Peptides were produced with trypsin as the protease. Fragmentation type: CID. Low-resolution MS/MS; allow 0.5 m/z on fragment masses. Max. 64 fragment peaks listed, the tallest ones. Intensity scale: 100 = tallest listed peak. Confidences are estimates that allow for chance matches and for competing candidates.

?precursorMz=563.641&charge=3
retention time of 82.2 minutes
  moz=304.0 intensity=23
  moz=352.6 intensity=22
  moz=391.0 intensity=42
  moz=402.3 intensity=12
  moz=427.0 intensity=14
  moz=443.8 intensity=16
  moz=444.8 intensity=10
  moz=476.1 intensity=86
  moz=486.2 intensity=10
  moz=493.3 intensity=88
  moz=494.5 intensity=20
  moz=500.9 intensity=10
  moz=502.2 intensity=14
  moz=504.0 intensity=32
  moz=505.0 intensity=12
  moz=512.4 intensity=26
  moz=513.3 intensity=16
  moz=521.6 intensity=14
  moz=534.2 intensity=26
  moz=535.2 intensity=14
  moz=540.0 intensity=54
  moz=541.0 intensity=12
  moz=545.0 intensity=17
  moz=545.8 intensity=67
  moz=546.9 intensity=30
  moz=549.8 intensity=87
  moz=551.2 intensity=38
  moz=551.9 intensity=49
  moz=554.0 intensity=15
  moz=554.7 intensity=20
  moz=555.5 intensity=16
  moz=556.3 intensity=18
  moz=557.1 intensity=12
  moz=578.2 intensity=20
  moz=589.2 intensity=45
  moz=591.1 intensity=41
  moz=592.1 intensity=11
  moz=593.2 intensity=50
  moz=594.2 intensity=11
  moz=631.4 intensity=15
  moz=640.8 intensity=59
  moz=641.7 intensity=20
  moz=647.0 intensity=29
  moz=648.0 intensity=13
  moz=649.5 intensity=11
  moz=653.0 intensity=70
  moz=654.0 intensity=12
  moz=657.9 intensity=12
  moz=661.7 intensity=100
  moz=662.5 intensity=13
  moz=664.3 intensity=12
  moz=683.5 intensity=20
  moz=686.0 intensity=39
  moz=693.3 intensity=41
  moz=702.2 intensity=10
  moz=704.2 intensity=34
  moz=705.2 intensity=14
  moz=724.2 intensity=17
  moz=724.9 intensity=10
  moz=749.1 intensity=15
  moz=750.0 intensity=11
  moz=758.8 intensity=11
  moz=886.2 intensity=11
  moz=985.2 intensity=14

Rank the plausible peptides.
1. IQSSLEDLVISLSER (firm, 99%)

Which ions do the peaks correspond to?
y2 304.0
y6++ 352.6
y3 391.0
y7++ 402.3
b8++ 443.8
b9++ 493.3
y4 504.0
y4 iso1 505.0
b10++ 549.8
y5 591.1
y5 iso1 592.1
b11++ 593.2
b12-H2O++ 640.8
b13++ 693.3
y6 704.2
y6 iso1 705.2
y13++ 724.2
b8 886.2

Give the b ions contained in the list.
b8, b9, b10, b11 and b13.

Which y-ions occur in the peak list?
y2, y3, y4, y5, y6, y7 and y13.

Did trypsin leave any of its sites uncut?
No missed cleavages.